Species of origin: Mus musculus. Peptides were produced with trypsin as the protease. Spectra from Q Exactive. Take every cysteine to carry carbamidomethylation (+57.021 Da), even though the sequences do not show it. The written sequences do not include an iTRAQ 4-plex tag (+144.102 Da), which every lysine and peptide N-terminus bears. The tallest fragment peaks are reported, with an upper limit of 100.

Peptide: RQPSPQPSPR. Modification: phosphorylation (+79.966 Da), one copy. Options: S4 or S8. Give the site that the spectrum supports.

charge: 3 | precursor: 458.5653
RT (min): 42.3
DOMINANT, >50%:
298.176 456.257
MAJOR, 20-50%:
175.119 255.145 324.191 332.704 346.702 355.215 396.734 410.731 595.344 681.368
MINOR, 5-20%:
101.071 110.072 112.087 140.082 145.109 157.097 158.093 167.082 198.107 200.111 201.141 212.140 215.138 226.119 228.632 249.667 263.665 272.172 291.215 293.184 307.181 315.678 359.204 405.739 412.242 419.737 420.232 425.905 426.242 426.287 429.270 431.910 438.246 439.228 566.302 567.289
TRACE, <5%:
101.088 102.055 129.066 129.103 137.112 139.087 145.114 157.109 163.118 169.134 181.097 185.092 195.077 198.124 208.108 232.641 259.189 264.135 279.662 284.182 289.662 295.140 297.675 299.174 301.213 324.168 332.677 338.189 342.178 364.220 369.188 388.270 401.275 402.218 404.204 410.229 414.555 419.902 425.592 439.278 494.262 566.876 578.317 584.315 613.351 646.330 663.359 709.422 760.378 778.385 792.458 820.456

RQPS[Phospho]PQPSPR, modified at S4. With the modification on S4 there is a fit to y4^2+ at 228.632, y4 at 456.257 and y6 at 681.368; with it on S8 there is not.

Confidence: near certain, 99%
Fragment assignments: 101.07 is Imm-Q | 112.09 is Imm-R-NH3 | 145.11 is whole tag | 157.10 is int(PS-CO) | 157.11 is y1-H2O | 158.09 is y1-NH3 | 167.08 is int(PS-H2O) | 175.12 is y1 | 185.09 is int(PS) | 198.12 is int(QP-CO) | 215.14 is b2^2+ | 226.12 is int(QP) | 228.63 is y4^2+ | 255.15 is y2-NH3 | 263.67 is b3^2+ | 272.17 is y2 | 298.18 is b4-H3PO4^2+ | 301.21 is b1 | 332.68 is y6-NH3^2+ | 342.18 is y3-NH3 | 346.70 is b5-H3PO4^2+ | 359.20 is y3 | 401.28 is a2 | 410.73 is b6-H3PO4^2+ | 412.24 is b2-NH3 | 425.91 is prec-H3PO4^3+ | 426.24 is prec-H3PO4^3+ iso1 | 429.27 is b2 | 438.25 is y4-H2O | 439.23 is y4-NH3 | 456.26 is y4 | 566.30 is y5-H2O | 567.29 is y5-NH3 | 584.32 is y5 | 595.34 is b4-H3PO4 | 663.36 is y6-H2O | 681.37 is y6 | 820.46 is b6-H3PO4